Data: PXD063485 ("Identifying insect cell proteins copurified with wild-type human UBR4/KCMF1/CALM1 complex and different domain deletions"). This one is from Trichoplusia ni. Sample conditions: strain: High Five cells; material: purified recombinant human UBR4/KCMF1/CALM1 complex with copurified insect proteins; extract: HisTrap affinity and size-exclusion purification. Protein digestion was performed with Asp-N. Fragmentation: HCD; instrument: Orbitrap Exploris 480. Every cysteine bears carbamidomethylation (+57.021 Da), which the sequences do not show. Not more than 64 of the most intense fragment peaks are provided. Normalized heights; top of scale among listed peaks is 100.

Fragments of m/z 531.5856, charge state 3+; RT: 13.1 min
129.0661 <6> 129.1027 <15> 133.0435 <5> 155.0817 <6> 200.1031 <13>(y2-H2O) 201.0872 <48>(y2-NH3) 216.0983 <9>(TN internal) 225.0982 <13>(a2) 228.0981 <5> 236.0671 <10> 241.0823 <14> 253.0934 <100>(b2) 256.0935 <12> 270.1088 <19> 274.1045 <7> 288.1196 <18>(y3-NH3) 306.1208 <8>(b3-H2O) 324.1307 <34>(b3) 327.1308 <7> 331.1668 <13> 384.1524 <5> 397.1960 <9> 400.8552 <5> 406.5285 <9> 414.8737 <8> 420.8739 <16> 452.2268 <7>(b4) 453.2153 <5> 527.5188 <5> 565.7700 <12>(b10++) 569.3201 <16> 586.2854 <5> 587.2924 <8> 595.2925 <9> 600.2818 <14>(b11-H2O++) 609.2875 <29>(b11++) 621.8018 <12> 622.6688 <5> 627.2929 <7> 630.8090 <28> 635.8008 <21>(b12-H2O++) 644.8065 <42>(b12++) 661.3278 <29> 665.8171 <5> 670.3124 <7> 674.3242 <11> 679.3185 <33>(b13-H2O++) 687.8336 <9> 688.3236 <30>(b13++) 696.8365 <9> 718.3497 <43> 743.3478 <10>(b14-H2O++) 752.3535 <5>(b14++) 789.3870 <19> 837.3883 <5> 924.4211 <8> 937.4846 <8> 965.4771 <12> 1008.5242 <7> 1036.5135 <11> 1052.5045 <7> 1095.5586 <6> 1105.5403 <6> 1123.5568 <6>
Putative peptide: DHAKYSGRTNSASQA [0.99]
Calculated mass: 1591.7339 Da
Precursor mass error: +0.7 ppm
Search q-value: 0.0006
Protein match: Tight junction protein ZO-1-like isoform X1 (LOC113499368, A0A7E5W4N3)
Protein's organism: Trichoplusia ni
Neutral mass: 1591.735 Da
Order taken from the database: D1-H2, Y5-N10